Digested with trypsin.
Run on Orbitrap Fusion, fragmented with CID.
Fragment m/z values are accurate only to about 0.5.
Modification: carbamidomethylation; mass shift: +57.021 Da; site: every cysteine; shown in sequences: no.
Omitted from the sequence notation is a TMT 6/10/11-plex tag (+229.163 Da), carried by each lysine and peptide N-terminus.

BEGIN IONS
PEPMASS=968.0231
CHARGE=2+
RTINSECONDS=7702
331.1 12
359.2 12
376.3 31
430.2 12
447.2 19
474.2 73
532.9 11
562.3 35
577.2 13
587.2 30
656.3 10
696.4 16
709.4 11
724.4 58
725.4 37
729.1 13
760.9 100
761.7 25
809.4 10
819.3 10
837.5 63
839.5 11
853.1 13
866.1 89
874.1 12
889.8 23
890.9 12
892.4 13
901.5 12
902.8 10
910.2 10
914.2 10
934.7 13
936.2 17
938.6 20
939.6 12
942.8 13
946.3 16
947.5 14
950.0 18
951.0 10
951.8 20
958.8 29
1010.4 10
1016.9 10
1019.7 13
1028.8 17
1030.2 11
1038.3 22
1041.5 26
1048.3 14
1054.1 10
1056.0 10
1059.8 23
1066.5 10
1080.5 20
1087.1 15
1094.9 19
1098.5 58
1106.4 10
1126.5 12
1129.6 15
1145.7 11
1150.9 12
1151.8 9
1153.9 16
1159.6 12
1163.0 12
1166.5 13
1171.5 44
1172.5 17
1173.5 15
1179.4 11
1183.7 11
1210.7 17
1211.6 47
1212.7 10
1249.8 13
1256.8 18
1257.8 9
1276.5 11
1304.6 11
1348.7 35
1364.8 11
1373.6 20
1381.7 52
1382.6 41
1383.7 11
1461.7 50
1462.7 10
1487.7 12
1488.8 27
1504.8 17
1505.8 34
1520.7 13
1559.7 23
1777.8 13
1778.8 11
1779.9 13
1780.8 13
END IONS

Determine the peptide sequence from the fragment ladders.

The 2+ precursor ion, m/z 968.0231, has neutral mass 1934.032 Da.

y ladder (C-terminus first), start = water + proton (19.018):
y1 376.3: +357.3 = K(+229.16)
y2 562.3: +186.0 = W
y ion 1098.5: +536.2 = a stretch that the mass alone does not identify
y ion 1211.6: +113.1 = L/I
y ion 1348.7: +137.1 = H
y ion 1461.7: +113.0 = L/I
Gap from the last y ion to MH+: 473.3 = a gap consistent with D + E, or F + P, or L/I + M, or M(+15.99) + P, after taking off the terminal +229.16

We read the b series from the N-terminus, starting from a proton (1.007):
b1 359.2: +358.2 = E with the terminal +229.16
b2 474.2: +115.0 = D
b3 587.2: +113.0 = L/I
b4 724.4: +137.2 = H
b5 837.5: +113.1 = L/I
b ion 1210.7: +373.2 = a stretch that the mass alone does not identify
b ion 1373.6: +162.9 = Y
b ion 1559.7: +186.1 = W
The whole peptide (MH+ - H2O) lies 357.3 above the last b ion, matching K(+229.16)

Result: EDLHL{373.2}YWK, incomplete where a mass is shown. L stands for leucine or isoleucine, which have the same mass.

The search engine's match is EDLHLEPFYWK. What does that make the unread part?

EPF weighs 373.164, for the gap of 373.2.
Total: 1934.034 Da calculated, 1934.032 Da from the precursor.

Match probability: 99%
Interpreted peaks: 331.1 a1, 359.2 b1, 376.3 y1, 474.2 b2, 562.3 y2, 587.2 b3, 696.4 a4, 724.4 b4, 809.4 a5, 837.5 b5, 1080.5 y6-H2O, 1098.5 y6, 1210.7 b8, 1211.6 y7, 1212.7 y7 M+1, 1348.7 y8, 1373.6 b9, 1461.7 y9, 1462.7 y9 M+1, 1559.7 b10